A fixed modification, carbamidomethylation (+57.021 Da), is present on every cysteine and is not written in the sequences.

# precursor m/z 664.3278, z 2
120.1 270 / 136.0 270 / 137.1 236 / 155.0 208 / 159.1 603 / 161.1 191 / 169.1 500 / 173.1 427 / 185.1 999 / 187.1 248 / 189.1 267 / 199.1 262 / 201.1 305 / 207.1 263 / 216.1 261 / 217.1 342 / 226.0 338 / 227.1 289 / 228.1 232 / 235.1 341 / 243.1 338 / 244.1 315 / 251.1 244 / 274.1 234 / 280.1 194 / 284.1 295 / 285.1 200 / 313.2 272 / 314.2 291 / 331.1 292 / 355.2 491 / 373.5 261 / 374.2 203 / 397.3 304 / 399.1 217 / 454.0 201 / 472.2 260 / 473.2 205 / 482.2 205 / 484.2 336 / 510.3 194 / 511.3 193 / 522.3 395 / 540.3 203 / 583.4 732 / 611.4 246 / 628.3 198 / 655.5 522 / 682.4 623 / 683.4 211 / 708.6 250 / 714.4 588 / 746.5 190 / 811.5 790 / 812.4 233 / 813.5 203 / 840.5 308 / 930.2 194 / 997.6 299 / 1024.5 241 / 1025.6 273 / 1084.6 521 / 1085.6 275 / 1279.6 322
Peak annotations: 159.1 = imm W, 185.1 = y1+, 216.1 = a2+, 226.0 = b2-H2O+, 280.1 = y2-H2O+, 313.2 = b3-H2O+, 314.2 = b3-NH3+, 331.1 = b3+, 355.2 = y3+, 484.2 = y4+, 583.4 = y5+, 655.5 = prec-H2O++, 682.4 = y6+, 683.4 = y6+ isotope, 811.5 = y7+, 812.4 = y7+ isotope, 997.6 = y8+, 1084.6 = y9+, 1085.6 = y9+ isotope
First choice: QDSWEVVEGLR[Label:13C(6)15N(4)]
P(correct): 99%
PTMs: a heavy SILAC label on R11; Monoisotopic mass: 1326.6443 Da; Error: -2.5 ppm; Share of listed intensity explained: 41%; Bond coverage: 8 of 10; Measured neutral mass: 1326.641 Da; Residues whose order the peaks leave open: Q1-D2, G9-L10

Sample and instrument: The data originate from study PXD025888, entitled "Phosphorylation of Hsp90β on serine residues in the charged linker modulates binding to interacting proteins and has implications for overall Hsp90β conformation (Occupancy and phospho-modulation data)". Biological source: Homo sapiens. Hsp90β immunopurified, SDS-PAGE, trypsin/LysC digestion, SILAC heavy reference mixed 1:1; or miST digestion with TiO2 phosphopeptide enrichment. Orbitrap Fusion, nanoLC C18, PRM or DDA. The data come from Orbitrap Fusion. Fragment masses are of low resolution, good to about 0.5 m/z.